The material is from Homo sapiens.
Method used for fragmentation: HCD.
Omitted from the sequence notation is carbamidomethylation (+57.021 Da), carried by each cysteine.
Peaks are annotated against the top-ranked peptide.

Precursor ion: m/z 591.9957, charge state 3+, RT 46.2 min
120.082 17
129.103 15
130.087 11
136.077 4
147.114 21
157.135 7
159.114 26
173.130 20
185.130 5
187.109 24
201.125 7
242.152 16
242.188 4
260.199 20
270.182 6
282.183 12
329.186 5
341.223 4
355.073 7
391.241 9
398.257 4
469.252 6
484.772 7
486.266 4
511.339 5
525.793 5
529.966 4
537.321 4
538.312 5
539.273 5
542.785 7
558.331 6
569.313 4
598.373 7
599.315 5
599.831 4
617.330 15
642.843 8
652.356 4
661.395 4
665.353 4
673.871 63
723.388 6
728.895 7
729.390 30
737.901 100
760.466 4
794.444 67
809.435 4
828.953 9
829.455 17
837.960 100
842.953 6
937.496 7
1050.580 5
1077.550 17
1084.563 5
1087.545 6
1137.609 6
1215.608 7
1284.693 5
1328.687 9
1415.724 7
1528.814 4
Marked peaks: 120.082 [imm(F)], 129.103 [y1-H2O], 130.087 [y1-NH3], 147.114 [y1], 159.114 [a2], 173.130 [int. SI-CO], 187.109 [b2], 201.125 [int. SI], 242.152 [int. IQ], 242.188 [y2-H2O], 260.199 [y2], 282.183 [b3-H2O], 329.186 [int. SIQ], 391.241 [y3], 398.257 [int. QLR], 511.339 [int. IQLR], 529.966 [y14+++], 538.312 [y4], 539.273 [y10++], 617.330 [y11++], 652.356 [y5], 665.353 [y12-NH3++], 673.871 [y12++], 723.388 [y6], 728.895 [y13-H2O++], 729.390 [y13-NH3++], 737.901 [y13++], 794.444 [y14++], 828.953 [y15-H2O++], 829.455 [y15-NH3++], 837.960 [y15++], 1077.550 [y10]
Ranking: {"VSIQLRPGAEANFMLK": "very high"}
Theoretical neutral mass: 1772.9607 Da; Mass error: +2.6 ppm; Explained intensity: 79%; Backbone bonds with an ion: 12 of 15; Protein: Integrin beta-8 (ITGB8, P26012); Residues: 123-138; Organism: Homo sapiens; Observed mass: 1772.965 Da; Stretches of unproven order: P7-E10